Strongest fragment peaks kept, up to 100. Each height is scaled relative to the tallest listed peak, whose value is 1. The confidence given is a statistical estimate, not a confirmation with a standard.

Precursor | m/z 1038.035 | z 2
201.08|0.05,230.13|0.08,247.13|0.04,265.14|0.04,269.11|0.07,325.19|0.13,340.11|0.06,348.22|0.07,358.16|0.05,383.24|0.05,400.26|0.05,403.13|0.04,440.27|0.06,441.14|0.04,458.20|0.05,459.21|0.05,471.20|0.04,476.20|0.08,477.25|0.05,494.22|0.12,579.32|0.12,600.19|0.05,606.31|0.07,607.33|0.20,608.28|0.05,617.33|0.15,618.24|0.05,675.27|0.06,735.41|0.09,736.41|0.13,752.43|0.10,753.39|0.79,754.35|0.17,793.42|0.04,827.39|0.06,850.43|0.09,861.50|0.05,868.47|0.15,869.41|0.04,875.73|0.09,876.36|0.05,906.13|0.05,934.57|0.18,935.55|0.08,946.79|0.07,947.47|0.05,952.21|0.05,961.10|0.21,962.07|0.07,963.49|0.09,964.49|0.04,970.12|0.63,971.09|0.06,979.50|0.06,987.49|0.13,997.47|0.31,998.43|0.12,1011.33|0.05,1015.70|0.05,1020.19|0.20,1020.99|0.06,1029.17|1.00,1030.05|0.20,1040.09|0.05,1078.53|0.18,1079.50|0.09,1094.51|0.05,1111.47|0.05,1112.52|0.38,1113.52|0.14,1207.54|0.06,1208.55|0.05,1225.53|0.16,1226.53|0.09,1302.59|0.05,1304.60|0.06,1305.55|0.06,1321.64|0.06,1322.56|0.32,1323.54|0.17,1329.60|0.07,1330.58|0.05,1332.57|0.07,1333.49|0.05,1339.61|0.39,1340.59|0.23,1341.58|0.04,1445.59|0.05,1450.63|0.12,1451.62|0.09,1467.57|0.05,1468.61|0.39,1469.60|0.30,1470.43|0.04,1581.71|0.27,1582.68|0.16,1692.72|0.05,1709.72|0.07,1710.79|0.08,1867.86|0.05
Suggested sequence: K(+8)AGTQIENIDEDFR(+10)DGLK(+8) (high, 99%)
Mods: a heavy SILAC label on K1, a heavy SILAC label on R14 and a heavy SILAC label on K18 | Elemental formula: C69[13C]18H141N17[15N]8O32 | Intensity explained: 70% | Bond coverage: 15 of 17 | From protein: Alpha-actinin-4 (ACTN4, O43707) | Location: 66-83 | Measured neutral mass: 2074.055 Da | Order not shown by the fragments: G16-K18
Ion assignments: b3-H2O (247.13); b3 (265.14); y3 (325.19); b4-H2O (348.22); y4 (440.27); b5-H2O (476.20); b5 (494.22); a6 (579.32); y5 (606.31); b6 (607.33); b6 13C (608.28); y6-H2O or b13++ (735.41); b7 (736.41); y6 (753.39); y6 13C (754.35); b8 (850.43); y7 (868.47); y7 13C (869.41); y16++ (934.57); b17++ or y17-H2O++ (961.10); b9 (963.49); b9 13C (964.49); y17++ (970.12); y8-H2O (979.50); y8 (997.47); y8 13C (998.43); prec-H2O++ (1029.17); b10 (1078.53); b10 13C (1079.50); y9-H2O (1094.51); y9 (1112.52); y9 13C (1113.52); y10 (1225.53); y10 13C (1226.53); b12-H2O (1304.60); y11-H2O (1321.64); b12 (1322.56); b12 13C (1323.54); y11 (1339.61); y11 13C (1340.59); y12-H2O (1450.63); y12 (1468.61); y13 (1581.71); y13 13C (1582.68); y14-NH3 (1692.72); y14 (1709.72); y14 13C (1710.79); y16 (1867.86)

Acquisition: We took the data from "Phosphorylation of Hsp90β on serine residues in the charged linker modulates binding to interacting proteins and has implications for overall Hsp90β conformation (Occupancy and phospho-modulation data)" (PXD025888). This one is from Homo sapiens. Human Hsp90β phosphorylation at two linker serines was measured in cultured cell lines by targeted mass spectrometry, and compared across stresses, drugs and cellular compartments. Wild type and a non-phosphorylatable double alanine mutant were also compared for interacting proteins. Instrument for these spectra: Orbitrap Fusion. Expect fragment mass errors of up to 0.5 m/z.